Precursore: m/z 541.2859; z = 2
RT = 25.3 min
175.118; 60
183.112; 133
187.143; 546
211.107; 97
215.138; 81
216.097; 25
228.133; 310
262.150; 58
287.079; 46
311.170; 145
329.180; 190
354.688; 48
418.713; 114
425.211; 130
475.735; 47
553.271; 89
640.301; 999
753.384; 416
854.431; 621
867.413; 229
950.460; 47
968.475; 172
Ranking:
* LNTLSQYSR (0.99)
Mods: none | Error: +0.8 ppm | Matched intensity: 90% | Bond coverage: 8 of 8 | Protein's organism: Homo sapiens | Neutral mass: 1080.557 Da | Stretches of unproven order: none
Peak identities: 175.12 -> y1, 187.14 -> int. TL-CO, 211.11 -> b2-NH3, 215.14 -> int. TL, 216.10 -> int. NT, 228.13 -> b2, 262.15 -> y2, 311.17 -> b3-H2O, 329.18 -> b3, 418.71 -> y7-H2O++, 425.21 -> y3, 475.74 -> y8-H2O++, 553.27 -> y4, 640.30 -> y5, 753.38 -> y6, 854.43 -> y7, 950.46 -> y8-H2O, 968.48 -> y8

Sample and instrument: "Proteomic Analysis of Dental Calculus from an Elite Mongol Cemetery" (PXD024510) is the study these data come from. Sample source (organism): Homo sapiens. Experimental condition: material: dental calculus (archaeological); extract: SP3 protein extraction, trypsin digest. The enzyme used for digestion was trypsin. Run on Q Exactive.